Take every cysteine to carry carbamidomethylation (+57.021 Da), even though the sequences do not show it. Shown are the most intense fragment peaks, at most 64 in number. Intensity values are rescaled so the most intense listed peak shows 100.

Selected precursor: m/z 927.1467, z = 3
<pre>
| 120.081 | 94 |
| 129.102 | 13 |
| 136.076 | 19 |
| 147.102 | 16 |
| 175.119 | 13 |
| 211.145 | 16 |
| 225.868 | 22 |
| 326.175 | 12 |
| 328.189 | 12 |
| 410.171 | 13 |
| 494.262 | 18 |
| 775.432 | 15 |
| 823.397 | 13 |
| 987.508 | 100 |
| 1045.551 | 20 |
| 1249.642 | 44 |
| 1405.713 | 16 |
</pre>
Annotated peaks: y1 (175.119); y6 (775.432); y8 (987.508); y8++ (494.262); y10 (1249.642); b3 (410.171); internal-PL (211.145); imm(F) (120.081); imm(Y) (136.076)
Candidate: FFDPLALAGTLNNGVYVPDTEKLER [very likely]
PTMs: none
Chemical formula: C127H195N31O39
Calculated mass: 2778.4228 Da
Error: -1.6 ppm
Intensity explained: 73%
Bond coverage: 5 of 24
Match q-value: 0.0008
Neutral mass: 2778.418 Da
Order not shown by the fragments: F1-D3, P4-V15, Y16-V17, P18-D19, T20-E24

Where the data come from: Sample organism: Solanum lycopersicum. Proteomes of tomato Micro-Tom wild type and gh3 mutant stamens are compared. Stamens from 10 mm buds were sampled under normal conditions and after 5 days of heat stress. The design tests genotype and heat effects. Sample details: strain: Micro-Tom; material: stamens from 10 mm floral buds. Peptides were produced with trypsin as the protease. Acquisition was done on Q Exactive.